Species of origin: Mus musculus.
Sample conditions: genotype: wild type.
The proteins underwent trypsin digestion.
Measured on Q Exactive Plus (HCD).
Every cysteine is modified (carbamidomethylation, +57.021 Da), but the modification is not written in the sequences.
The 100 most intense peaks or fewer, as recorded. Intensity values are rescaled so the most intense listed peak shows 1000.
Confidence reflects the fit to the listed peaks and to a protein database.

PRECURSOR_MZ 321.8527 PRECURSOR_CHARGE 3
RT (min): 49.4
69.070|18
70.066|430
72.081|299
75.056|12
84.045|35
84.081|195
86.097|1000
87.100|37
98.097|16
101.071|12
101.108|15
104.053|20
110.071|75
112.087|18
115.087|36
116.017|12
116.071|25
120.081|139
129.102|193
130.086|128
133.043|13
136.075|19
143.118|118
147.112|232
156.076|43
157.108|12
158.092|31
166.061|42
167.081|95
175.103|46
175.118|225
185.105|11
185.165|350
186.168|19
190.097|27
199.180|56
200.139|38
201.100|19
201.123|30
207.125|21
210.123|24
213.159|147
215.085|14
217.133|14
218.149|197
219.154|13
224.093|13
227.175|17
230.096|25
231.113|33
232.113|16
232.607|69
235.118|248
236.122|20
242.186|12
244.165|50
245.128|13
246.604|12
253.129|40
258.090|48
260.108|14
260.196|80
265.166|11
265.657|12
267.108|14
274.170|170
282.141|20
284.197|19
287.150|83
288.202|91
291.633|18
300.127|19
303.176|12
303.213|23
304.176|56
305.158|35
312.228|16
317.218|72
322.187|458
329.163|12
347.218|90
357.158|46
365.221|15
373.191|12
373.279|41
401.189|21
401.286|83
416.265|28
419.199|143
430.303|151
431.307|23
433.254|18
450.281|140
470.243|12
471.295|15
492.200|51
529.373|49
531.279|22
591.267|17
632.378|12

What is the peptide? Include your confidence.
PHPCVLLK
Posterior probability: 98%

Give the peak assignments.
147.112 (y(1)+) | 260.196 (y(2)+) | 373.279 (y(3)+) | 632.378 (y(5)+) | 365.221 (y(6)++) | 235.118 (b(2)+) | 492.200 (b(4)+) | 246.604 (b(4)++) | 591.267 (b(5)+) | 129.102 (y(1)-H2O+) | 130.086 (y(1)-NH3+) | 242.186 (y(2)-H2O+) | 207.125 (a(2)+) | 304.176 (a(3)+) | 357.158 (int PCV) | 373.191 (int CVL) | 470.243 (int PCVL) | 70.066 (imm P) | 72.081 (imm V) | 84.081 (imm K-NH3) | 86.097 (imm L/I) | 101.108 (imm K) | 110.071 (imm H) | 133.043 (imm C(cam)) | 87.100 (imm L/I M+1) | 236.122 (b(2)+ M+1)

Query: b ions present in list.
b2, b4 and b5.

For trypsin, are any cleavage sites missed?
Zero missed sites.

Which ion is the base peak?
At m/z 86.097 the ion is imm L/I, which denotes the immonium ion of leucine or isoleucine.

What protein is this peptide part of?
Copine-6 (Cpne6, Q9Z140), residues 40 to 47.